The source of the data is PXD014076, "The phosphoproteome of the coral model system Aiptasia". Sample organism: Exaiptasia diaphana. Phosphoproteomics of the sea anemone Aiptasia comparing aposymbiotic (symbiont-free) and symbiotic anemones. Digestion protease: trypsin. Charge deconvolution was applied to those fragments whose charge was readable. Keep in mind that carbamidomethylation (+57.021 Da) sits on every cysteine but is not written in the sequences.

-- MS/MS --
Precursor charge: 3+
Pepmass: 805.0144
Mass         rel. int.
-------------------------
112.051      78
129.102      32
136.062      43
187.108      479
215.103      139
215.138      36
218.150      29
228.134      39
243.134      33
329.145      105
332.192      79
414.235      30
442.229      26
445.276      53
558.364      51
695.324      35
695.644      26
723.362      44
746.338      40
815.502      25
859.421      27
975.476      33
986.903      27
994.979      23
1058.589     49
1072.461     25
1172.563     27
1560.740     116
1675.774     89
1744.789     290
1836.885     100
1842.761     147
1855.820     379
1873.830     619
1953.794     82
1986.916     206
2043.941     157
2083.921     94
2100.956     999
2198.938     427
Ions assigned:
m/z 218.150: y2
m/z 332.192: y3
m/z 445.276: y4
m/z 558.364: y5
m/z 815.502: y7
m/z 1058.589: y9
m/z 723.362: y12^2
m/z 1560.740: y13
m/z 1675.774: y14
m/z 1842.761: y15
m/z 2198.938: y19
m/z 215.103: b2
m/z 329.145: b4
m/z 442.229: b5
m/z 129.102: y1-H2O
m/z 1744.789: y15-H3PO4
m/z 1873.830: y16-H3PO4
m/z 1953.794: y16-H2O
m/z 1986.916: y17-H3PO4
m/z 2043.941: y18-H3PO4
m/z 2100.956: y19-H3PO4
m/z 187.108: a2
m/z 414.235: a5
m/z 215.138: LE-CO internal
m/z 228.134: IN internal
m/z 243.134: LE internal
Rank 1: DVGGLES[+79.9663]DDEEENEEKLINAK
Probability correct: 99%
Other possibilities: none in contention
Theoretical neutral mass: 2412.0217 Da
Bond coverage: 13 of 20
From protein: RNA polymerase-associated protein LEO1 (A0A913Y195)
Specificity: one end was not made by the enzyme
Order taken from the database: D1-V2, N13-E14, E15-K16, A20-K21